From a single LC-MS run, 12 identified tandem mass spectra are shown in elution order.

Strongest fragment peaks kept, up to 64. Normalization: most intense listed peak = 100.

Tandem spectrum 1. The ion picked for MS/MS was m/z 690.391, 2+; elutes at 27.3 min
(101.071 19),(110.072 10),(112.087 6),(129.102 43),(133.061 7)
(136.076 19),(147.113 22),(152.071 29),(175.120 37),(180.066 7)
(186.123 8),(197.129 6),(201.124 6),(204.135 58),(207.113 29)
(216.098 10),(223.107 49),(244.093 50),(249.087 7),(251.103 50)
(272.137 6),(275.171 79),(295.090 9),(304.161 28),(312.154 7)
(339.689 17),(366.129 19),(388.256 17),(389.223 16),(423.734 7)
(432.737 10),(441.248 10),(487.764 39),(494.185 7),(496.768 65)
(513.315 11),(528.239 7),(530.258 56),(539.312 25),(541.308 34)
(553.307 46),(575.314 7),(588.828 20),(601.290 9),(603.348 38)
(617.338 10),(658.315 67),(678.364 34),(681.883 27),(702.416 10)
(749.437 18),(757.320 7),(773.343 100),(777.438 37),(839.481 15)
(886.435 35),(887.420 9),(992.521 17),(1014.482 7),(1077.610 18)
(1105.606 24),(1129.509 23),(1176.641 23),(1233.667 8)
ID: RDGLVHVSQIAGK - 99%
Elemental formula: C59H102N20O18
Protein: Polyribonucleotide nucleotidyltransferase (pnp, A1B5P9)
Order taken from the database: R1-D2, G3-V5
Interpreted peaks: 101.07 imm(Q); 110.07 imm(H); 112.09 imm(R-NH3); 129.10 y1-H2O; 147.11 y1; 186.12 y2-H2O; 204.14 y2; 216.10 internal SQ; 272.14 b2; 275.17 y3; 339.69 b6++; 388.26 y4; 389.22 b7++; 423.73 b8-H2O++; 432.74 b8++; 487.76 b9-H2O++; 496.77 b9++; 513.32 a5; 541.31 b5; 553.31 b10++; 588.83 b11++; 603.35 y6; 617.34 b12++; 678.36 b6; 681.88 precursor-NH3++; 702.42 y7; 777.44 b7; 839.48 y8; 992.52 b9; 1077.61 a10; 1105.61 b10; 1176.64 b11; 1233.67 b12

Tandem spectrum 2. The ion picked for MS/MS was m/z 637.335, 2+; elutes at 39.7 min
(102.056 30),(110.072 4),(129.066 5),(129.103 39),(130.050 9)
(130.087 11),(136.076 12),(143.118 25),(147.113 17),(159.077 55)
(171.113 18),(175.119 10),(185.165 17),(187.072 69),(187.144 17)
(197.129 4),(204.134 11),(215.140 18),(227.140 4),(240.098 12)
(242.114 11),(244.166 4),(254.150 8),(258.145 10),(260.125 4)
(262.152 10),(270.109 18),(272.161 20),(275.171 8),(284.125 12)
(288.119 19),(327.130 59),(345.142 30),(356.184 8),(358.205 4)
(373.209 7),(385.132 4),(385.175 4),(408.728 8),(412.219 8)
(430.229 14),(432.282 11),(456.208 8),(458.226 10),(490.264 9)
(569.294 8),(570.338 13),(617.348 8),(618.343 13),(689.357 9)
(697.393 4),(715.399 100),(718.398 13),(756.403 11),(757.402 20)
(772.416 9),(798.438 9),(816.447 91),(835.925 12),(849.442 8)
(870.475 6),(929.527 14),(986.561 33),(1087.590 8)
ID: DATGITPGETALK - 99%
Elemental formula: C54H92N14O21
Protein: Mammalian cell entry related domain protein (Pden_2692, A1B5I5)
Order taken from the database: D1-A2, G8-E9, T10-L12
Interpreted peaks: 102.06 imm(E); 129.10 y1-H2O; 130.09 y1-NH3; 143.12 internal GI-CO; 147.11 y1; 159.08 a2; 171.11 internal GI; 187.07 b2; 187.14 internal IT-CO; 197.13 internal IT-H2O; 215.14 internal IT; 254.15 internal TGI-H2O; 260.13 a3; 270.11 b3-H2O; 272.16 internal TGI; 284.13 internal PGE; 288.12 b3; 327.13 b4-H2O; 345.14 b4; 358.21 y7++; 373.21 internal TGIT; 385.18 internal TPGE; 408.73 y8++; 430.23 a5; 432.28 y4; 456.21 internal PGETA; 458.23 b5; 569.29 internal PGETAL; 618.34 y6; 697.39 y7-H2O; 715.40 y7; 798.44 y8-H2O; 816.45 y8; 929.53 y9; 986.56 y10; 1087.59 y11

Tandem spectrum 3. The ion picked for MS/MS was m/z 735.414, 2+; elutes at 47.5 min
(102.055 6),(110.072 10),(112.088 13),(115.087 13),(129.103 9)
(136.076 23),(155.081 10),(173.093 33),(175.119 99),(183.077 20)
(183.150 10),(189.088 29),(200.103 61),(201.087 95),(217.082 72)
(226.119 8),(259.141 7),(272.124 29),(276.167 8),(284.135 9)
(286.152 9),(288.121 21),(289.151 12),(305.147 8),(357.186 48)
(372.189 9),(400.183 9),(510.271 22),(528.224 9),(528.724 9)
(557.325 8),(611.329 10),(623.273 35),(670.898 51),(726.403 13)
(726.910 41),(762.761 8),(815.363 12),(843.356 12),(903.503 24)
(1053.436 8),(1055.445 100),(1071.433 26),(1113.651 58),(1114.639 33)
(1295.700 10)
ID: EARPLPQYLVQR - 90%
Elemental formula: C66H108N20O18
Protein: Carbonic anhydrase (Pden_2705, A1B5J5)
Order taken from the database: P4-L5, P6-Q11
Interpreted peaks: 102.06 a1; 112.09 imm(R-NH3); 136.08 imm(Y); 173.09 a2; 175.12 y1; 183.08 b2-H2O; 201.09 b2; 226.12 internal PQ; 286.15 y2-NH3; 357.19 b3; 557.33 y9++; 670.90 y11++; 726.40 precursor-H2O++; 726.91 precursor-NH3++; 903.50 y7; 1113.65 y9; 1295.70 b11

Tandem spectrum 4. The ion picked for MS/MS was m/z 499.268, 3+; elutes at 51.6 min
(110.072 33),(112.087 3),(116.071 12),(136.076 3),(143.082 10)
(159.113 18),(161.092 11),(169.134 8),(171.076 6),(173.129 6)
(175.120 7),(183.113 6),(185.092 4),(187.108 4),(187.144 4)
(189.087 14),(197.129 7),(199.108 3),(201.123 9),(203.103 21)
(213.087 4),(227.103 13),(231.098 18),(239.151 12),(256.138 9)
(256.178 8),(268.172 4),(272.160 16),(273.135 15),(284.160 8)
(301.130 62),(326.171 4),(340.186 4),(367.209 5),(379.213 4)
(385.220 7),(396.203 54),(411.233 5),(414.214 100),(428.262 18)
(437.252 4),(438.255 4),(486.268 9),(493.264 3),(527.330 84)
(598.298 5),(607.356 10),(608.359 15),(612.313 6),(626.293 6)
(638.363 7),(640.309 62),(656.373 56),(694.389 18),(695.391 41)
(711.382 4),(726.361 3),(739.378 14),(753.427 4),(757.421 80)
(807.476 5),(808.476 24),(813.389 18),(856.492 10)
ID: HYIPEVTEVRPVG - 99%
Elemental formula: C68H106N18O20
Protein: Nitrogen-fixing NifU domain protein (Pden_0531, A1AZE9)
Order taken from the database: H1-Y2, P11-G13
Interpreted peaks: 110.07 imm(H); 112.09 imm(R-NH3); 136.08 imm(Y); 169.13 internal PV-CO; 173.13 internal VT-CO; 183.11 internal VT-H2O; 197.13 internal PV; 199.11 internal PE-CO; 201.12 internal VT; 203.10 internal TE-CO; 213.09 internal TE-H2O; 227.10 internal PE; 231.10 internal TE; 256.14 b4++; 256.18 internal VR; 272.16 y3; 273.14 a2; 301.13 b2; 326.17 internal PEV; 340.19 internal IPE; 367.21 internal EVR-H2O; 379.21 y7++; 385.22 internal EVR; 396.20 b3-H2O; 411.23 y4-NH3; 414.21 b3; 428.26 y4; 486.27 internal TEVR; 527.33 y5; 612.31 a5; 638.36 y6-H2O; 640.31 b5; 656.37 y6; 711.38 a6; 739.38 b6; 757.42 y7; 856.49 y8

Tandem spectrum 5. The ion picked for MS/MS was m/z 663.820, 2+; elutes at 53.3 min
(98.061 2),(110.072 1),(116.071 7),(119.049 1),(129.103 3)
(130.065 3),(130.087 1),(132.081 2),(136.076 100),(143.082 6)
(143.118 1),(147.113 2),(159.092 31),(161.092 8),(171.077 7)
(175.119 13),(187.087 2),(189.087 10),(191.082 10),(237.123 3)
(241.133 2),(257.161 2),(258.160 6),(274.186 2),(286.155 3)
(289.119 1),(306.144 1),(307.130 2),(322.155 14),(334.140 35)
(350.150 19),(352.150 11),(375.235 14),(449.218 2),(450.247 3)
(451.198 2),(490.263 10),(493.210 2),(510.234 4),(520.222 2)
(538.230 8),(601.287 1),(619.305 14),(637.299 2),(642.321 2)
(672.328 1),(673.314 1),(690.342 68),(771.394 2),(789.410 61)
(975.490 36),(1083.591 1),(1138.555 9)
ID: STYWVAEDTVR - 99%
Elemental formula: C59H87N15O20
Protein: Lipoprotein (Pden_0431, A1AZ51)
Order taken from the database: S1-T2
Interpreted peaks: 136.08 imm(Y); 159.09 imm(W); 161.09 a2; 171.08 b2-H2O; 175.12 y1; 189.09 b2; 257.16 y2-NH3; 258.16 internal WV-CO; 274.19 y2; 286.16 internal WV; 322.16 internal YW-CO; 334.14 b3-H2O; 350.15 internal YW; 352.15 b3; 375.24 y3; 449.22 internal YWV; 451.20 internal TYW; 490.26 y4; 510.23 a4; 520.22 b4-H2O; 538.23 b4; 619.31 y5; 637.30 b5; 672.33 y6-H2O; 673.31 y6-NH3; 690.34 y6; 771.39 y7-H2O; 789.41 y7; 975.49 y8; 1138.56 y9

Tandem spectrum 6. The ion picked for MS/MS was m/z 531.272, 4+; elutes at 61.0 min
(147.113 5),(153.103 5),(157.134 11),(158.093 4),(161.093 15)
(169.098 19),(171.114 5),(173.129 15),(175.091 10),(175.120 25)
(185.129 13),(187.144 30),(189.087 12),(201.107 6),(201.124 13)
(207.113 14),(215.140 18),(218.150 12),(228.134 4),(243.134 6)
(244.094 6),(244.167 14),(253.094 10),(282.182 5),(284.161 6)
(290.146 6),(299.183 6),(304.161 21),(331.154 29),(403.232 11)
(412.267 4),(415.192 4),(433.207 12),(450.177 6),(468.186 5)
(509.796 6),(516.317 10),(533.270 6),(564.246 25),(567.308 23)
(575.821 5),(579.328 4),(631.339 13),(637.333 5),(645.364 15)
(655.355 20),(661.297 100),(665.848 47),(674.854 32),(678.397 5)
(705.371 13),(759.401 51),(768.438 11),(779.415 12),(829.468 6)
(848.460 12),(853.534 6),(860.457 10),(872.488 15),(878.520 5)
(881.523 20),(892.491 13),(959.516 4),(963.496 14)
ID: RAALNEIIHDQSLPMEER - 99%
Elemental formula: C89H148N28O30S
Protein: Small ribosomal subunit protein uS14 (rpsN, A1B040)
Order taken from the database: R1-A3, N5-E6
Interpreted peaks: 157.13 internal AL-CO; 158.09 y1-NH3; 173.13 internal SL-CO; 175.12 y1; 185.13 internal AL; 201.12 internal SL; 215.14 internal EI-CO; 228.13 internal LN; 243.13 internal EI; 244.09 internal NE; 253.09 internal HD; 299.18 b3; 304.16 y2; 331.15 y5++; 412.27 b4; 415.19 y3-H2O; 433.21 y3; 468.19 internal HDQS; 509.80 b9++; 564.25 y4; 567.31 b10++; 631.34 b11++; 655.36 b6; 661.30 y5; 665.85 b12-H2O++; 674.85 b12++; 768.44 b7; 881.52 b8

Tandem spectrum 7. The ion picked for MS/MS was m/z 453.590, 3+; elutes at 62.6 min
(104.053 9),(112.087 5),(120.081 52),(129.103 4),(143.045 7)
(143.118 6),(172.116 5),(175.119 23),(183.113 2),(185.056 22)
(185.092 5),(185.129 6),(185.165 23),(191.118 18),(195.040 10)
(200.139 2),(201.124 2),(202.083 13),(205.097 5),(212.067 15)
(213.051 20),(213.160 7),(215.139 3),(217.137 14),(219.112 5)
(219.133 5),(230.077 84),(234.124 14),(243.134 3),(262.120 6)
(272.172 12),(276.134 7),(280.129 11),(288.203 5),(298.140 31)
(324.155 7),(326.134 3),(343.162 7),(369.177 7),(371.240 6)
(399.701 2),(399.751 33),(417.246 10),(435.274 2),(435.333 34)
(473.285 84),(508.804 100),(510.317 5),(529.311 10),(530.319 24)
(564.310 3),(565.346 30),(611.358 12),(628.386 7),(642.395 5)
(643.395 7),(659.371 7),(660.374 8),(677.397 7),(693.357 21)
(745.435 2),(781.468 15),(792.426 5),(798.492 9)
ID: DNIAFGLTVRPR - 99%
Elemental formula: C60H99N19O17
Protein: Sulfate ABC transporter, ATPase subunit (Pden_1797, A1B300)
Order taken from the database: D1-N2, T8-R10
Interpreted peaks: 112.09 imm(R-NH3); 120.08 imm(F); 175.12 y1; 183.11 internal TV-H2O; 185.13 internal IA; 191.12 internal AF-CO; 201.12 internal TV; 202.08 a2; 205.10 internal FG; 212.07 b2-H2O; 213.05 b2-NH3; 215.14 internal LT; 219.11 internal AF; 230.08 b2; 272.17 y2; 276.13 internal AFG; 326.13 b3-NH3; 343.16 b3; 371.24 y6++; 399.75 y7++; 473.29 y8++; 508.80 y9++; 510.32 y4-NH3; 565.35 y10++; 611.36 y5-NH3; 628.39 y5; 781.47 y7-NH3; 798.49 y7

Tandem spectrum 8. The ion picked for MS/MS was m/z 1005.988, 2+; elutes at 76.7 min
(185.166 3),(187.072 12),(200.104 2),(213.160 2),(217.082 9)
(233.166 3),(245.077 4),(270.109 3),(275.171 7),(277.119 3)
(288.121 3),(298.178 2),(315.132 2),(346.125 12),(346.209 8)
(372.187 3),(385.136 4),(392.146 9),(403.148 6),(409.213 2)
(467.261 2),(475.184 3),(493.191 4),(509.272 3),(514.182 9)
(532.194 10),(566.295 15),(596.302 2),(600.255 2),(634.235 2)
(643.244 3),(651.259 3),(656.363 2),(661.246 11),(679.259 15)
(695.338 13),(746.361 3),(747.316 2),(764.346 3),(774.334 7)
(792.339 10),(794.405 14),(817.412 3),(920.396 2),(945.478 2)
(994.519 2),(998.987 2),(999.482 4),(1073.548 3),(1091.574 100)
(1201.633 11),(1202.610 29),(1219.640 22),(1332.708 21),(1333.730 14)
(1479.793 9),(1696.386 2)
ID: GETDEFIQPTVVEGYAGAK - 99%
Elemental formula: C89H135N21O32
Protein: 2,3-bisphosphoglycerate-independent phosphoglycerate mutase (gpmI, A1B4Z9)
Order taken from the database: G1-E2, T10-V11, G17-K19
Interpreted peaks: 187.07 b2; 200.10 internal AGA; 217.08 internal TD; 245.08 internal DE; 270.11 b3-H2O; 275.17 y3; 277.12 internal EF; 288.12 b3; 298.18 internal PTV; 346.13 internal ETD; 346.21 y4; 385.14 b4-H2O; 392.15 internal DEF; 403.15 b4; 493.19 internal TDEF; 509.27 y5; 514.18 b5-H2O; 532.19 b5; 566.30 y6; 651.26 a6; 661.25 b6-H2O; 679.26 b6; 695.34 y7; 764.35 a7; 774.33 b7-H2O; 792.34 b7; 794.41 y8; 920.40 b8; 994.52 y10; 1073.55 y11-H2O; 1091.57 y11; 1201.63 y12-H2O; 1202.61 y12-NH3; 1219.64 y12; 1332.71 y13; 1479.79 y14

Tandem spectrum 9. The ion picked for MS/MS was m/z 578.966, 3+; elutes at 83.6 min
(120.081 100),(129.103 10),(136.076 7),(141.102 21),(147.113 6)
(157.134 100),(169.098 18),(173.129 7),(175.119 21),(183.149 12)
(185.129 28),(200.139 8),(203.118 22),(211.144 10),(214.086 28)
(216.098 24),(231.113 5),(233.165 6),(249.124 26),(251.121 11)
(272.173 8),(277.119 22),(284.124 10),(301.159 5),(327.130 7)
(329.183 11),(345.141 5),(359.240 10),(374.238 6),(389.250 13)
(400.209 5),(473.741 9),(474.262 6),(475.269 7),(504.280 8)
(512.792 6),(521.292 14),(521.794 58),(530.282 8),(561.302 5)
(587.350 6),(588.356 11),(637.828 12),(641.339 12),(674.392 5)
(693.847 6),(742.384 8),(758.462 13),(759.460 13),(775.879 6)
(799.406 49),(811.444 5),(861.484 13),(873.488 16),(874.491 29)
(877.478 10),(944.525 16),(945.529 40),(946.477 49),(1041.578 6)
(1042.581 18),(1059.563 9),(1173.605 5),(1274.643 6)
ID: AIFETNLFGTHDLTR - 99%
Elemental formula: C78H119N21O24
Protein: Short-chain dehydrogenase/reductase SDR (Pden_2547, A1B540)
Order taken from the database: A1-I2, F3-E4, L13-T14
Interpreted peaks: 120.08 imm(F); 157.13 a2; 175.12 y1; 185.13 b2; 216.10 internal TN; 249.12 internal FE-CO; 277.12 internal FE; 327.13 internal ETN-H2O; 329.18 internal TNL; 345.14 internal ETN; 389.25 y3; 400.21 y7++; 473.74 y8++; 504.28 y4; 530.28 y9++; 637.83 y11++; 641.34 y5; 693.85 y12-NH3++; 742.38 y6; 775.88 y13++; 799.41 y7; 946.48 y8; 1059.56 y9; 1173.61 y10; 1274.64 y11

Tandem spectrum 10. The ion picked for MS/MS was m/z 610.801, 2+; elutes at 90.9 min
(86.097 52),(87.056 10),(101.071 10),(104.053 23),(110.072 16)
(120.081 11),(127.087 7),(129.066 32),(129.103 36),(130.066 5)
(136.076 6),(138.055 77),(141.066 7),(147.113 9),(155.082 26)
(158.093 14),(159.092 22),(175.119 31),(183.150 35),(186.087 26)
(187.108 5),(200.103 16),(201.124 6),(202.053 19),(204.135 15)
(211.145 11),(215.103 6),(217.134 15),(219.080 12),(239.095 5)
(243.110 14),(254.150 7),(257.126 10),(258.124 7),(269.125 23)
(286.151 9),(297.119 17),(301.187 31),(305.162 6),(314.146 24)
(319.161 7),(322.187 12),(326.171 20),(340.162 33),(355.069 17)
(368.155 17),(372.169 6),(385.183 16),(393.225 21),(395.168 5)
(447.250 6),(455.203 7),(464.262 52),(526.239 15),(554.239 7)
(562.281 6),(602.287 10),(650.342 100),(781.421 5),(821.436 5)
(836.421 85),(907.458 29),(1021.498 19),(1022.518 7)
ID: AGANAWWAAFR - 99%
Elemental formula: C58H77N17O13
Protein: RND efflux system, outer membrane lipoprotein, NodT family (Pden_2943, A1B683)
Order taken from the database: A1-G2
Interpreted peaks: 87.06 imm(N); 101.07 a2; 120.08 imm(F); 129.07 b2; 158.09 y1-NH3; 159.09 imm(W); 175.12 y1; 186.09 internal AN; 200.10 b3; 243.11 internal GAN; 257.13 internal ANA; 258.12 internal AW; 286.15 a4; 297.12 b4-NH3; 305.16 y2-NH3; 314.15 b4; 322.19 y2; 368.16 b5-NH3; 372.17 internal NAW; 385.18 b5; 393.23 y3; 464.26 y4; 554.24 b6-NH3; 602.29 precursor-NH3++; 650.34 y5; 836.42 y6; 907.46 y7; 1021.50 y8

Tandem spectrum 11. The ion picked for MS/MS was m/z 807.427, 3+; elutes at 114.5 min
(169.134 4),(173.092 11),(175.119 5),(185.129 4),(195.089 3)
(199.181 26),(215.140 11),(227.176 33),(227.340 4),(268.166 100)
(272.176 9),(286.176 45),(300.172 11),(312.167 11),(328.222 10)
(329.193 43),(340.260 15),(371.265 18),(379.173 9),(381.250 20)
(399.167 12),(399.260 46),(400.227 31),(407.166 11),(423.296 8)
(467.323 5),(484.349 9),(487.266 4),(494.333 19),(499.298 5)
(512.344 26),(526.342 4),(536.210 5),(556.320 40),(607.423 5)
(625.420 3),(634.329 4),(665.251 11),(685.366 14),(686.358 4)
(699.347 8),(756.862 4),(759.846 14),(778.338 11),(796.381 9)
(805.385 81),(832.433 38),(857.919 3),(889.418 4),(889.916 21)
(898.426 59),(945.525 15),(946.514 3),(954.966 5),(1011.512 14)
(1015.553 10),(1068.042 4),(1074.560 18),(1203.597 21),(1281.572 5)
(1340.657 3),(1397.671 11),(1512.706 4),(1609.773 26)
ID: ATLILLWPDGHEEIFEGVAPGR - 99%
Elemental formula: C112H170N28O32
Protein: dITP/XTP pyrophosphatase (Pden_0011, A1AXY4)
Order taken from the database: A1-T2, P20-G21
Interpreted peaks: 173.09 b2; 175.12 y1; 195.09 internal GH; 199.18 internal LI-CO; 215.14 internal TL; 227.18 internal LI; 268.17 b3-H2O; 272.18 internal LW-CO; 286.18 b3; 300.17 internal LW; 312.17 y3-NH3; 328.22 internal TLI; 329.19 y3; 340.26 internal LIL; 371.27 a4; 381.25 b4-H2O; 399.17 internal WPD; 399.26 b4; 400.23 y4; 407.17 internal PDGH; 484.35 a5; 494.33 b5-H2O; 499.30 y5; 512.34 b5; 526.34 internal ILLW; 536.21 internal PDGHE; 556.32 y6; 607.42 b6-H2O; 665.25 internal PDGHEE; 685.37 y7; 699.35 y13++; 756.86 y14++; 796.38 y15-H2O++; 805.39 y15++; 832.43 y8; 889.42 y16-H2O++; 889.92 y16-NH3++; 898.43 y16++; 945.53 y9; 954.97 y17++; 1011.51 y18++; 1068.04 y19++; 1074.56 y10; 1203.60 y11; 1340.66 y12; 1397.67 y13; 1512.71 y14; 1609.77 y15

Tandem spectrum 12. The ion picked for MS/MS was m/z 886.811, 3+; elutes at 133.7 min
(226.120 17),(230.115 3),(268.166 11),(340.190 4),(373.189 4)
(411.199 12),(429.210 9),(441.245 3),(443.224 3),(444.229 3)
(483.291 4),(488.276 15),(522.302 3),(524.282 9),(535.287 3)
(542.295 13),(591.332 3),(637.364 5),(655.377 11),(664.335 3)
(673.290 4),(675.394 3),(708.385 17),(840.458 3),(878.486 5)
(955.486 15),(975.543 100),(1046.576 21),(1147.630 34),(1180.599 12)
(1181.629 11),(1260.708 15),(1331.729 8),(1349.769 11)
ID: TAAGGALLANDPQFALTAPGLWYLAR - 90%
Elemental formula: C123H188N32O34
Protein: Penicillin amidase (Pden_4002, A1B974)
Order taken from the database: T1-A6, A9-N10, P12-Q13, F14-A15, G20-L21, Y23-R26
Interpreted peaks: 226.12 b3-H2O; 268.17 internal PGL; 373.19 internal PQF; 411.20 b6-H2O; 429.21 b6; 488.28 y8++; 522.30 y4; 524.28 b7-H2O; 542.30 b7; 637.36 b8-H2O; 655.38 b8; 708.39 y5; 840.46 b10; 878.49 y7; 955.49 b11; 975.54 y8; 1046.58 y9; 1147.63 y10; 1180.60 b13; 1260.71 y11

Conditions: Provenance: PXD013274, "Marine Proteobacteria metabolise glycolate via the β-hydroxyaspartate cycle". The sample analysed here came from Paracoccus denitrificans PD1222. The sample: strain: PD1222; material: cells; time: mid-exponential phase; extract: SDS lysate, tryptic peptides (SP3). Digestion enzyme: trypsin. Spectra from Q Exactive.